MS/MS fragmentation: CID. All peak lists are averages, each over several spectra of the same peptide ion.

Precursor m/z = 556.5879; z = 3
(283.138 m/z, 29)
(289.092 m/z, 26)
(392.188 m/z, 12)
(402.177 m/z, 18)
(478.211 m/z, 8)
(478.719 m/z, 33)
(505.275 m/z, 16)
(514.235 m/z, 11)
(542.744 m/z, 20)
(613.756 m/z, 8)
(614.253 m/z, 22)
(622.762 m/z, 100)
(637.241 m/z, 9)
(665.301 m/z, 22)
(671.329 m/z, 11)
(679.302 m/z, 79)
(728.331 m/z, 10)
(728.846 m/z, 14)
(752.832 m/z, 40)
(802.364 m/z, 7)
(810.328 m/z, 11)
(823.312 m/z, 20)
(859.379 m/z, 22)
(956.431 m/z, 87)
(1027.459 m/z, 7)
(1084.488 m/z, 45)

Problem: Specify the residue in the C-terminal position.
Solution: K = lysine.

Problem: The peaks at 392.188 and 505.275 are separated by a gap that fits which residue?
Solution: The residue mass of leucine or isoleucine (L/I) is 113.084, which matches the gap of 113.087.

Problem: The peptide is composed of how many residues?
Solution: It contains 15 residues.

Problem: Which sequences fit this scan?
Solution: YFIC[Carbamidomethyl]GAPGHC[Carbamidomethyl]LGGMK (99%)

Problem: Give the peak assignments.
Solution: 283.138: a2, 289.092: int. C[Carbamidomethyl]GA, 392.188: y4, 402.177: int. IC[Carbamidomethyl]GA, 478.211: int. FIC[Carbamidomethyl]G, 478.719: y9 2+, 505.275: y5, 514.235: y10 2+, 542.744: y11 2+, 614.253: y12-NH3 2+, 622.762: y12 2+, 665.301: y6, 679.302: y13 2+, 752.832: y14 2+, 802.364: y7, 859.379: y8, 956.431: y9, 1027.459: y10, 1084.488: y11